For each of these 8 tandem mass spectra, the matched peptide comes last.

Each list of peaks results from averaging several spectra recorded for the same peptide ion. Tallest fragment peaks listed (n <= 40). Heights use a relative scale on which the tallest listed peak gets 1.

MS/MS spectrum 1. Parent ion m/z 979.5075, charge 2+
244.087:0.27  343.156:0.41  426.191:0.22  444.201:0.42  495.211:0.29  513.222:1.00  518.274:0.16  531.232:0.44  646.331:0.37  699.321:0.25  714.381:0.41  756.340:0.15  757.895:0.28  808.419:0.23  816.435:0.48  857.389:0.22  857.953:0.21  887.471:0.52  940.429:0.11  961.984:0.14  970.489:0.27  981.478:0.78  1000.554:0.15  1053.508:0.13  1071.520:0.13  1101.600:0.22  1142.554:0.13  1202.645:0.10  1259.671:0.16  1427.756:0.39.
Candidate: DQVTSPAGTTIAGIQELEK
P(correct): 0.99
Fragment matches:
y4: 518.274
y5: 646.331
y7: 816.435
y8: 887.471
y9: 1000.554
y10: 1101.600
y11: 1202.645
y12: 1259.671
y14: 1427.756
y14++: 714.381
y15++: 757.895
y16++: 808.419
y17++: 857.953
b2: 244.087
b3: 343.156
b4: 444.201
b5: 531.232
b7: 699.321
b8: 756.340
b9: 857.389
b11: 1071.520
b12: 1142.554
b4-H2O: 426.191
b5-H2O: 513.222
b10-H2O: 940.429
b11-H2O: 1053.508
precursor-H2O++: 970.489

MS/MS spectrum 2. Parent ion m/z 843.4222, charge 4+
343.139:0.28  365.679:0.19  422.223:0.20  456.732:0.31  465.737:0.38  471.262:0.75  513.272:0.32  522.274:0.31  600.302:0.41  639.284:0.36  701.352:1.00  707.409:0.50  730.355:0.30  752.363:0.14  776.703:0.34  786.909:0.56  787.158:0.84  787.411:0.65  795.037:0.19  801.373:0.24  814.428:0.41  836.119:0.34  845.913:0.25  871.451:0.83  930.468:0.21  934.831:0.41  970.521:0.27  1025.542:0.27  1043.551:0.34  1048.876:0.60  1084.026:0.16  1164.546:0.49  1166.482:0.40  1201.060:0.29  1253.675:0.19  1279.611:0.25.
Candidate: DHILNHLSIPAAC(cam)FTHPEISM(ox)VGLTEPQAR
P(correct): 0.90
Fragment matches:
y4: 471.262
y5: 600.302
y6: 701.352
y7: 814.428
y8: 871.451
y9: 970.521
y21++: 1164.546
y21+++: 776.703
b6: 730.355
b6++: 365.679
b7++: 422.223
b8: 930.468
b8++: 465.737
b9: 1043.551
b9++: 522.274
b15++: 845.913
b19++: 1084.026
b21++: 1201.060
y12-CH4SO: 1253.675
b8-H2O++: 456.732
b9-H2O: 1025.542
b9-H2O++: 513.272

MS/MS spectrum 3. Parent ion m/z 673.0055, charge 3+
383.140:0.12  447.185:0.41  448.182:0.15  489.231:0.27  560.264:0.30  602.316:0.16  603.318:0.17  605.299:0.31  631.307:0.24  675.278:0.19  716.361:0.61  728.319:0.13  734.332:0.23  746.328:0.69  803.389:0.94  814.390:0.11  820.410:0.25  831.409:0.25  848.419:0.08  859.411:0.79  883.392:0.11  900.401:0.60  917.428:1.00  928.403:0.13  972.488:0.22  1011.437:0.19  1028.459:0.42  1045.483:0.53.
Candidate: AM(ox)EVLADILQNSNLDQAR
P(correct): 0.99
Fragment matches:
y4: 489.231
y5: 602.316
y6: 716.361
y7: 803.389
y8: 917.428
y9: 1045.483
b4: 447.185
b5: 560.264
b6: 631.307
b7: 746.328
b8: 859.411
b9: 972.488
y8-NH3: 900.401
y9-NH3: 1028.459
b7-H2O: 728.319
a8: 831.409
b4 isotope: 448.182

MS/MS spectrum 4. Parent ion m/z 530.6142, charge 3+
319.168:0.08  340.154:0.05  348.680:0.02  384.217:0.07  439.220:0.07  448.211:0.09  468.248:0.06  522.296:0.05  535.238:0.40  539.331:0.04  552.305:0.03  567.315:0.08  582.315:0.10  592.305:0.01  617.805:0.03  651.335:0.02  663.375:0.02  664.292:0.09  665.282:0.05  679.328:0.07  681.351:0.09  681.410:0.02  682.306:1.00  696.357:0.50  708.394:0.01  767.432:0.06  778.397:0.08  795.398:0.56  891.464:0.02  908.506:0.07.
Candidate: DIKPQNVIFSEGSR
P(correct): 0.99
Fragment matches:
y3: 319.168
y4: 448.211
y5: 535.238
y6: 682.306
y12++: 681.351
b5: 582.315
b6: 696.357
b6++: 348.680
b8: 908.506
y6-H2O: 664.292
y6-NH3: 665.282
y8-NH3++: 439.220
b6-NH3: 679.328
b7-NH3: 778.397
precursor++: 795.398
internal PQN: 340.154
internal KPQN: 468.248
internal PQNVI: 552.305

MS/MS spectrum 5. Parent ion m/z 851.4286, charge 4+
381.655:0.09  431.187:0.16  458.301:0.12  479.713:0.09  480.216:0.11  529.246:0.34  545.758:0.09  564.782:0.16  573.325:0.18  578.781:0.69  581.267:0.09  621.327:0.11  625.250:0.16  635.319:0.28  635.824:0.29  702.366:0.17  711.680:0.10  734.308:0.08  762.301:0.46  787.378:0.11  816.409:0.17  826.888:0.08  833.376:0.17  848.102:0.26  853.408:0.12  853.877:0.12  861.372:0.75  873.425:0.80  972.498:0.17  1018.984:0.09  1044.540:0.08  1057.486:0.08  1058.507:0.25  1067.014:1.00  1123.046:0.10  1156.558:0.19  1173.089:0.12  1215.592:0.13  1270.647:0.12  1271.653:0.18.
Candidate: ASEHAEHVPVVIPIAAEHEDLN(deam)AVGNEDALVR
P(correct): 0.99
Fragment matches:
y4: 458.301
y5: 573.325
y6: 702.366
y7: 816.409
y8: 873.425
y9: 972.498
y12: 1271.653
y15++: 826.888
y19++: 1018.984
y24+++: 848.102
b6: 625.250
b7: 762.301
b7++: 381.655
b8: 861.372
b8++: 431.187
b9++: 479.713
b10: 1057.486
b10++: 529.246
b11: 1156.558
b11++: 578.781
b12++: 635.319
b21++: 1123.046
b22+++: 787.378
y20-H2O++: 1058.507
a7: 734.308
a8: 833.376
b12++ isotope: 635.824

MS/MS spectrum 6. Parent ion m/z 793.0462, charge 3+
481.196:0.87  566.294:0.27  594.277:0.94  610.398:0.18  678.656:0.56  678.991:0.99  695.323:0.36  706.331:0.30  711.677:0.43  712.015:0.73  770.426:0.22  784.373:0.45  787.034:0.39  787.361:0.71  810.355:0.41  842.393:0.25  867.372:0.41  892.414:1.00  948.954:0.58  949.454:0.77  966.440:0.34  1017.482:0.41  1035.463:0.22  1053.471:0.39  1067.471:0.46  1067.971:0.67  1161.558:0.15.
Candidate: DEVHLTDGVSYNYNC(cam)RPIPK
P(correct): 0.99
Fragment matches:
y5: 610.398
y6: 770.426
y9: 1161.558
y11++: 706.331
y13++: 784.373
y15++: 892.414
y16++: 948.954
y17++: 1017.482
y17+++: 678.656
y18+++: 711.677
b4: 481.196
b5: 594.277
b6: 695.323
b7: 810.355
b8: 867.372
b9: 966.440
b10: 1053.471
b18++: 1067.471
b10-H2O: 1035.463
precursor-H2O+++: 787.034
precursor-NH3+++: 787.361
y17+++ isotope: 678.991
y18+++ isotope: 712.015
y16++ isotope: 949.454
b18++ isotope: 1067.971

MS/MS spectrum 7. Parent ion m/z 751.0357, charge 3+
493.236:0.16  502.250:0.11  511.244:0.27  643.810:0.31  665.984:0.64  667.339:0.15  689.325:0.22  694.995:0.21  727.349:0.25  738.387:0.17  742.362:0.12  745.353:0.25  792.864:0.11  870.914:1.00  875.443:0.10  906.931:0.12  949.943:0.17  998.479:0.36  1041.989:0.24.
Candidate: APSPSAPAASQPADQHATLMFR
P(correct): 0.90
Fragment matches:
y6: 738.387
y7: 875.443
y8++: 502.250
y11++: 643.810
y16++: 870.914
y18++: 949.943
y19++: 998.479
y19+++: 665.984
y20++: 1041.989
y20+++: 694.995
y21+++: 727.349
b6: 511.244
b17++: 792.864
b6-H2O: 493.236
precursor-NH3+++: 745.353

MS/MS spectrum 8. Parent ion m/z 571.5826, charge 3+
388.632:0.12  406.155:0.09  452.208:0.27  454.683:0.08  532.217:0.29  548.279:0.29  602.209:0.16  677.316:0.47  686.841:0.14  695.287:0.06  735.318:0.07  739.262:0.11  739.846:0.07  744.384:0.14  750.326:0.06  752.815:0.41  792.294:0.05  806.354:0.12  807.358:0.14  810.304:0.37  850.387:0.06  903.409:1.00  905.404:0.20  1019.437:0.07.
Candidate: AHADHYDPEEEMIR
P(correct): 0.99
Fragment matches:
y4: 548.279
y5: 677.316
y6: 806.354
y7: 903.409
y7++: 452.208
y12++: 752.815
b5: 532.217
b6: 695.287
b7: 810.304
b7-H2O: 792.294

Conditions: Species sampled: Zea mays. Fragment ions were generated by CID.